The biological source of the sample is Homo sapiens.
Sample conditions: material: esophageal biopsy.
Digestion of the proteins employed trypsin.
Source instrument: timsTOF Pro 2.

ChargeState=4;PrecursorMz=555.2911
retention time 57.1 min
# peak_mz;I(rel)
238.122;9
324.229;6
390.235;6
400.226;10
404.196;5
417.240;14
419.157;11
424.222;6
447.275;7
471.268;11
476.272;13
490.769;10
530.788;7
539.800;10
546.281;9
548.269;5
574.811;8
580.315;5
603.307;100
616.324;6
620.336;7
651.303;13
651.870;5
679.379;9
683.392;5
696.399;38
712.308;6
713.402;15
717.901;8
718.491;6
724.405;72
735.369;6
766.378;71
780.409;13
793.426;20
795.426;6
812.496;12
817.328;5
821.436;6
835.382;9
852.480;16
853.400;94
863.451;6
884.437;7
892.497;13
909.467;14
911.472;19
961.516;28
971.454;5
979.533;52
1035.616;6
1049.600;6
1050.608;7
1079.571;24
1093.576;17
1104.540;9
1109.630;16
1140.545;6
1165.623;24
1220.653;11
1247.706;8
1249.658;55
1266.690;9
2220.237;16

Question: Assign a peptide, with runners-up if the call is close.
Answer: GRKEPGVPASVSTVSYGELER [almost certain]

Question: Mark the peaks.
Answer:
mz,ion
417.240,y3
471.268,b4
530.788,b11-H2O++
539.800,b11++
546.281,y4
574.811,b12-NH3++
603.307,y5
724.405,b7
766.378,y6
835.382,y7-H2O
853.400,y7
892.497,b9
961.516,b10-H2O
979.533,b10
1140.545,y10
1165.623,b12
1249.658,b13-NH3
1266.690,b13